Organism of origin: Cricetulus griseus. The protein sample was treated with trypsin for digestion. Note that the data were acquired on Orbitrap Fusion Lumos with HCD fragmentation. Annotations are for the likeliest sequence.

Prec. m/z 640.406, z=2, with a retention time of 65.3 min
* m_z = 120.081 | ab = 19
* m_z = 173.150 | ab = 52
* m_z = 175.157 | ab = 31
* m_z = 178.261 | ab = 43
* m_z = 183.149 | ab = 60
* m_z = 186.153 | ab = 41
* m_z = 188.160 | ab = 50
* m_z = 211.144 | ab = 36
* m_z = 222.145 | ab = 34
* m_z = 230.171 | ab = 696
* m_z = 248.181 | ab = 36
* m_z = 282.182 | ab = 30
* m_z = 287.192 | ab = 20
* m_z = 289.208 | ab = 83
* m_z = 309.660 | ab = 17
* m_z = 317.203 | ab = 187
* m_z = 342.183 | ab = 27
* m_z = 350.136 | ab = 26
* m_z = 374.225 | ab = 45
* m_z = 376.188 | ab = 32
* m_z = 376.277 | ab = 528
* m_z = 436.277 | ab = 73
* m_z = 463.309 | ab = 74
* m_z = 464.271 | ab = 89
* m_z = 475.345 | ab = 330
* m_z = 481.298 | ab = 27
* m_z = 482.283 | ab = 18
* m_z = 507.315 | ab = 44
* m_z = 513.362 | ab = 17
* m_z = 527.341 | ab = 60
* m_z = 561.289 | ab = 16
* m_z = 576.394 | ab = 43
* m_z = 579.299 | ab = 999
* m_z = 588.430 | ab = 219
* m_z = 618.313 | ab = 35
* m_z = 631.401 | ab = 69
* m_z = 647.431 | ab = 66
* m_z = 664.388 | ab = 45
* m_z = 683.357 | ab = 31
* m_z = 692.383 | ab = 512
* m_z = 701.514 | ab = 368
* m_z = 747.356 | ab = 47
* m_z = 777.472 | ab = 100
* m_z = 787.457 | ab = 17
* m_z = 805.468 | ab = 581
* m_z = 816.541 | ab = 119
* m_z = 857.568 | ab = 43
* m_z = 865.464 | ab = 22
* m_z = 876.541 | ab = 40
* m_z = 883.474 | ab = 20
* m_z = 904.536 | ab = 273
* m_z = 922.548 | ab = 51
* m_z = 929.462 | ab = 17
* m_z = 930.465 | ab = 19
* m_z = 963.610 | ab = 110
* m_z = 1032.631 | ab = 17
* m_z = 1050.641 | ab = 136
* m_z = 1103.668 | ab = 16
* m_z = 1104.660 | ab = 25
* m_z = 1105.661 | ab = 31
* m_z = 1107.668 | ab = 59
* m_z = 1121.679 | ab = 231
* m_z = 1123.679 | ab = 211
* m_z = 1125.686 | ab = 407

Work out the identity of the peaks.
376.277 y1 +K[TMT6plex], 475.345 y2 +V, 588.430 y3 +L, 701.514 y4 +L, 816.541 y5 +D, 963.610 y6 +F, 317.203 b1 +[TMT6plex]-S, 464.271 b2 +F, 579.299 b3 +D, 692.383 b4 +L, 805.468 b5 +L, 904.536 b6 +V, 561.289 b3-H2O, 787.457 b5-H2O, 289.208 a1, 436.277 a2, 664.388 a4, 777.472 a5, 876.541 a6, 631.401 parent-H2O++, 376.188 int FDL, 120.081 imm F, 230.171 tag ion

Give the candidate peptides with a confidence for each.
{"[TMT6plex]-SFDLLVK[TMT6plex]": 0.99}
Another precursor seems to contribute: [TMT6plex]-GSPM[Oxidation]EISLPIALSK[TMT6plex], charge 3, m/z 639.71; its peaks: 374.225 b2, 463.309 y2, 576.394 y3, 618.313 b4, 647.431 y4, 747.356 b5, 857.568 y6